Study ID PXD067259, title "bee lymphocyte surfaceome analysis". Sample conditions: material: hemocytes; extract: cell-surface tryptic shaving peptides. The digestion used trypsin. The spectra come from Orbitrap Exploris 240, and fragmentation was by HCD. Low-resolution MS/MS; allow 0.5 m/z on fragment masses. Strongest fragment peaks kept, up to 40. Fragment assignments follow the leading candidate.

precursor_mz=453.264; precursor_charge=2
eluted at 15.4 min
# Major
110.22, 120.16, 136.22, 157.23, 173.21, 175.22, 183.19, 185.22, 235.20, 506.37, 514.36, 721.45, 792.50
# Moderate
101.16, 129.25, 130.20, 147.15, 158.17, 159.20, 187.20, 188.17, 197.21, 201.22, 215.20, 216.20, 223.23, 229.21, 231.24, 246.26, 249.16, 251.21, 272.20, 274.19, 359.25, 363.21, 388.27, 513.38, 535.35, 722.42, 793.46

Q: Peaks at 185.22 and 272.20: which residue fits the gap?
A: The gap comes to 86.98. The residue that fits is serine (S), residue mass 87.03.

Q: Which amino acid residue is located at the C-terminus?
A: It is arginine (R).

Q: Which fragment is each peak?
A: 175.22 -> y1 +R | 246.26 -> y2 +A | 359.25 -> y3 +I | 506.37 -> y4 +F | 721.45 -> y6 +SQ | 792.50 -> y7 +A | 185.22 -> b2 +LA | 272.20 -> b3 +S | 229.21 -> y2-NH3 | 157.23 -> a2 | 120.16 -> imm(F) | 722.42 -> y6 13C | 793.46 -> y7 13C

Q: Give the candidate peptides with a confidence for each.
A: LASQFIAR, probability 99%